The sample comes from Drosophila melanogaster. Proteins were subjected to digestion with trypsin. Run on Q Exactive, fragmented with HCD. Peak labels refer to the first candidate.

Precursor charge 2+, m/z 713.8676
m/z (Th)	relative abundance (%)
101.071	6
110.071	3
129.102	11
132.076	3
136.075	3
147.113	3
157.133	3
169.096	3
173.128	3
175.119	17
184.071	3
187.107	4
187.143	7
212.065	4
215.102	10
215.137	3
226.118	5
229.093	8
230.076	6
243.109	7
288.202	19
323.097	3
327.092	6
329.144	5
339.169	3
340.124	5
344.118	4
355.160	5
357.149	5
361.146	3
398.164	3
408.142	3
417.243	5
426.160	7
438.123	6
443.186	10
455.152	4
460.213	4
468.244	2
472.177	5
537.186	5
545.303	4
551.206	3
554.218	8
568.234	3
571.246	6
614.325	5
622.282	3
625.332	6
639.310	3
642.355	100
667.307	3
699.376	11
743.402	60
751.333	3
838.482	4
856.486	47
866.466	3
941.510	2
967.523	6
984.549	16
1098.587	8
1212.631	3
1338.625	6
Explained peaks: 175.119 -> y1 +R, 288.202 -> y2 +L, 417.243 -> y3 +E, 545.303 -> y4 +Q, 642.355 -> y5 +P, 743.402 -> y6 +T, 856.486 -> y7 +L, 984.549 -> y8 +Q, 1098.587 -> y9 +N, 1212.631 -> y10 +N, 215.102 -> b2 +VD, 329.144 -> b3 +N, 443.186 -> b4 +N, 571.246 -> b5 +Q, 625.332 -> y5-NH3, 838.482 -> y7-H2O, 967.523 -> y8-NH3, 426.160 -> b4-NH3, 554.218 -> b5-NH3, 667.307 -> b6-NH3, 187.107 -> a2, 187.143 -> int. LT-CO, 215.137 -> int. LT, 226.118 -> int. PQ, 229.093 -> int. NN, 230.076 -> int. DN, 243.109 -> int. NQ, 344.118 -> int. DNN, 355.160 -> int. PQE, 357.149 -> int. NNQ, 468.244 -> int. PQEL, 472.177 -> int. DNNQ, 101.071 -> imm(Q)
Match: VDNNQLTPQELR (firm, 99%)
Chemical formula: C59H99N19O22
Cleavages seen: 10 of 11